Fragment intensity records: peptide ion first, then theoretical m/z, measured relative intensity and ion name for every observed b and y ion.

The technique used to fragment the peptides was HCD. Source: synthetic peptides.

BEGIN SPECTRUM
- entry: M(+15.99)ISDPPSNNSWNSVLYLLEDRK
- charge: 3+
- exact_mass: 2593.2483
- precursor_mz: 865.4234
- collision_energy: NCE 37
147.113: 27 (y1+),
261.127: 79 (b2+),
303.214: 56 (y2+),
348.159: 28 (b3+),
418.241: 47 (y3+),
463.186: 33 (b4+),
547.283: 30 (y4+),
660.367: 67 (y5+),
773.452: 57 (y6+),
936.515: 100 (y7+),
1018.016: 18 (y17++),
1049.599: 100 (y8+),
1066.542: 70 (y18++),
1148.667: 28 (y9+),
1235.699: 42 (y10+),
1349.742: 44 (y11+),
1622.854: 15 (y13+)
END SPECTRUM

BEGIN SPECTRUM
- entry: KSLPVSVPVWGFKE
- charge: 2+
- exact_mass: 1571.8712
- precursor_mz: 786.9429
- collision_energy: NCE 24
148.060: 4 (y1+),
216.134: 12 (b2+),
276.155: 48 (y2+),
329.218: 88 (b3+),
423.224: 11 (y3+),
426.271: 2 (b4+),
480.245: 30 (y4+),
525.340: 19 (b5+),
547.324: 2 (b10++),
575.835: 7 (b11++),
612.372: 8 (b6+),
622.837: 34 (y11++),
649.369: 4 (b12++),
666.325: 33 (y5+),
679.379: 28 (y12++),
711.440: 92 (b7+),
713.416: 15 (b13++),
765.393: 7 (y6+),
808.493: 2 (b8+),
862.446: 100 (y7+),
907.561: 23 (b9+),
961.514: 10 (y8+),
1048.546: 23 (y9+),
1093.641: 18 (b10+),
1147.615: 8 (y10+),
1150.662: 13 (b11+),
1244.667: 91 (y11+),
1297.730: 23 (b12+),
1357.751: 4 (y12+),
1444.783: 4 (y13+)
END SPECTRUM

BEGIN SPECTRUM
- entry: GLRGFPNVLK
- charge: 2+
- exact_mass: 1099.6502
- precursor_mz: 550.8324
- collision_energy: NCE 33
147.113: 61 (y1+),
260.197: 56 (y2+),
266.156: 2 (b5++),
314.682: 11 (b6++),
327.214: 4 (b3+),
359.265: 4 (y3+),
371.703: 22 (b7++),
421.238: 16 (b8++),
477.780: 2 (b9++),
531.304: 16 (b5+),
570.361: 7 (y5+),
628.357: 2 (b6+),
742.399: 100 (b7+),
774.451: 5 (y7+),
841.468: 76 (b8+),
954.552: 31 (b9+)
END SPECTRUM

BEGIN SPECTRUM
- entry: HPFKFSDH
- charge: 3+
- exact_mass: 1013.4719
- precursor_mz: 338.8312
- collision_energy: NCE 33
156.077: 100 (y1+),
235.119: 55 (b2+),
271.104: 32 (y2+),
358.136: 43 (y3+),
382.187: 8 (b3+),
505.204: 32 (y4+),
633.299: 9 (y5+),
780.367: 6 (y6+)
END SPECTRUM

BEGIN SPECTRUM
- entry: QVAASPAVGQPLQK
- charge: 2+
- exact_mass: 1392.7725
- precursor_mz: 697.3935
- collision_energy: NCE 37
147.113: 4 (y1+),
228.134: 25 (b2+),
275.171: 15 (y2+),
299.171: 18 (b3+),
370.208: 5 (b4+),
388.255: 6 (y3+),
457.241: 2 (b5+),
469.277: 6 (y9++),
485.308: 100 (y4+),
554.293: 1 (b6+),
613.367: 2 (y5+),
670.388: 27 (y6+),
769.457: 14 (y7+),
840.494: 8 (y8+),
937.547: 33 (y9+),
1024.579: 9 (y10+),
1095.616: 4 (y11+),
1166.653: 8 (y12+)
END SPECTRUM

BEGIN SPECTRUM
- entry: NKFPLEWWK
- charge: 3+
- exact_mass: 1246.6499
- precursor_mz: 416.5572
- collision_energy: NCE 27
147.113: 24 (y1+),
243.145: 20 (b2+),
244.137: 5 (b4++),
260.139: 3 (y3++),
333.192: 60 (y2+),
390.214: 88 (b3+),
429.729: 11 (y6++),
487.266: 97 (b4+),
503.263: 2 (y7++),
519.271: 61 (y3+),
567.311: 4 (y8++),
600.350: 22 (b5+),
648.314: 100 (y4+),
729.393: 5 (b6+),
761.398: 13 (y5+),
858.451: 14 (y6+)
END SPECTRUM

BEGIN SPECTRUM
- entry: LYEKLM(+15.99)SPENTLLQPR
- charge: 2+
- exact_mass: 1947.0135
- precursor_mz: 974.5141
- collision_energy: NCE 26
175.119: 4 (y1+),
272.172: 75 (y2+),
277.155: 18 (b2+),
400.230: 37 (y3+),
406.197: 18 (b3+),
513.314: 16 (y4+),
534.292: 26 (b4+),
626.398: 10 (y5+),
647.376: 49 (b5+),
727.446: 7 (y6+),
771.919: 67 (y13++),
794.412: 42 (b6+),
836.440: 54 (y14++),
841.489: 9 (y7+),
881.444: 37 (b7+),
917.972: 13 (y15++),
970.532: 3 (y8+),
1067.584: 100 (y9+),
1154.616: 81 (y10+),
1301.652: 55 (y11+),
1414.736: 39 (y12+),
1548.798: 10 (b13+),
1676.856: 12 (b14+)
END SPECTRUM

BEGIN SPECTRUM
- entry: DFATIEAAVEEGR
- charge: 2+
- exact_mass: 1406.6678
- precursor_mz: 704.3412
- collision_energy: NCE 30
175.119: 29 (y1+),
232.140: 13 (y2+),
263.103: 48 (b2+),
334.140: 24 (b3+),
361.183: 9 (y3+),
435.187: 20 (b4+),
490.226: 19 (y4+),
589.294: 23 (y5+),
660.331: 36 (y6+),
731.368: 43 (y7+),
860.411: 100 (y8+),
973.495: 39 (y9+),
1074.543: 24 (y10+),
1145.580: 9 (y11+)
END SPECTRUM

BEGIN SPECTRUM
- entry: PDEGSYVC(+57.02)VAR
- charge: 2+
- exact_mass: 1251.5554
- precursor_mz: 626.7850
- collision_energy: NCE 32
175.119: 21 (y1+),
213.087: 97 (b2+),
246.156: 11 (y2+),
342.130: 33 (b3+),
345.224: 9 (y3+),
399.151: 11 (b4+),
486.183: 6 (b5+),
505.255: 38 (y4+),
604.324: 38 (y5+),
649.246: 4 (b6+),
748.315: 3 (b7+),
767.387: 50 (y6+),
854.419: 32 (y7+),
911.440: 88 (y8+),
1040.483: 83 (y9+),
1078.451: 1 (b10+),
1155.510: 100 (y10+)
END SPECTRUM

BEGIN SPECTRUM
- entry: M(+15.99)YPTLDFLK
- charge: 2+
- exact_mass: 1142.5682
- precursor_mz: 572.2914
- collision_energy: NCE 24
147.113: 3 (y1+),
311.106: 28 (b2+),
407.265: 3 (y3+),
417.242: 14 (y7++),
522.292: 2 (y4+),
635.376: 2 (y5+),
736.424: 4 (y6+),
833.477: 100 (y7+),
996.540: 3 (y8+)
END SPECTRUM

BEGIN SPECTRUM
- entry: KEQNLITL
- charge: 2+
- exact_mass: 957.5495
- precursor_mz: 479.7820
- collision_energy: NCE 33
132.102: 100 (y1+),
233.150: 83 (y2+),
258.145: 6 (b2+),
386.203: 3 (b3+),
414.235: 11 (b7++),
500.246: 25 (b4+),
613.330: 53 (b5+),
726.414: 25 (b6+),
827.462: 18 (b7+)
END SPECTRUM

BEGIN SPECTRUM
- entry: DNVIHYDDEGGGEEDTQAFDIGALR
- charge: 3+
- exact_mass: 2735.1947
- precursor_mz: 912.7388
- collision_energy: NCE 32
175.119: 27 (y1+),
230.077: 23 (b2+),
288.203: 13 (y2+),
329.146: 18 (b3+),
359.240: 7 (y3+),
416.262: 53 (y4+),
442.230: 4 (b4+),
529.346: 62 (y5+),
579.289: 23 (b5+),
644.373: 47 (y6+),
742.352: 15 (b6+),
791.441: 84 (y7+),
857.379: 8 (b7+),
862.478: 100 (y8+),
972.406: 19 (b8+),
990.537: 34 (y9+),
1091.584: 26 (y10+),
1101.448: 22 (b9+),
1158.470: 14 (b10+),
1206.611: 26 (y11+),
1215.491: 15 (b11+),
1272.513: 17 (b12+),
1335.654: 13 (y12+),
1401.555: 21 (b13+),
1530.598: 12 (b14+),
1645.625: 6 (b15+)
END SPECTRUM